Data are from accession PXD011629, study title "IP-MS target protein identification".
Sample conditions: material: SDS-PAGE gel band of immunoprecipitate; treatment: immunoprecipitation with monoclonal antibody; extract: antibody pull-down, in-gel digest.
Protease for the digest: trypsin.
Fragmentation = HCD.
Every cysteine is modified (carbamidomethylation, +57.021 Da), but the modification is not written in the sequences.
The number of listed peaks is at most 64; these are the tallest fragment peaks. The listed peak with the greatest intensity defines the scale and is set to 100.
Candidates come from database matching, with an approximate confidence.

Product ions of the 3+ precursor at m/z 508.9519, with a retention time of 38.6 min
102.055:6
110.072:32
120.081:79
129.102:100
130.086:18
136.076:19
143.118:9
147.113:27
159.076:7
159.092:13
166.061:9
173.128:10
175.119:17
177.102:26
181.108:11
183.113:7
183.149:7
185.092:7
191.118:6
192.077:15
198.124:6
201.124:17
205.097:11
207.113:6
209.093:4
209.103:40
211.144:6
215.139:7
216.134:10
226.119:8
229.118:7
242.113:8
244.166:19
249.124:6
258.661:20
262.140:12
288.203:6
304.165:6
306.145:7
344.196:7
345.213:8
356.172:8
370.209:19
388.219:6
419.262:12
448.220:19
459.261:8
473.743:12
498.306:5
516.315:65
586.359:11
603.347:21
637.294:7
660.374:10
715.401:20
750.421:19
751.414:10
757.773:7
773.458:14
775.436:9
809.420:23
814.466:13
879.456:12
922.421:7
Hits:
* VKFASLEFSPGSKK (prob. 90%)
Calculated mass: 1523.8348 Da
Precursor mass error: -0.6 ppm
Cleavages seen: 6 of 13
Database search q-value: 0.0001
Source protein: ER membrane protein complex subunit 1 (EMC1, Q8N766)
Location: 40-53
Precursor neutral mass: 1523.834 Da
Annotated peaks: 147.113 is y1+, 419.262 is y4+, 516.315 is y5+, 258.661 is y5++, 603.347 is y6+, 750.421 is y7+, 879.456 is y8+, 775.436 is b7+, 388.219 is b7++, 129.102 is y1-H2O+, 130.086 is y1-NH3+, 345.213 is y3-NH3+, 498.306 is y5-H2O+, 211.144 is b2-NH3+, 242.113 is SPG internal, 306.145 is FAS internal, 370.209 is PGSK internal, 102.055 is immonium E, 120.081 is immonium F
Further peaks fit a co-eluting peptide: GFVEIQTPK, charge 2, m/z 509.78; its peaks: 205.097 is b2+, 244.166 is y2+, 304.165 is b3+, 586.359 is y5+, 715.401 is y6+, 814.466 is y7+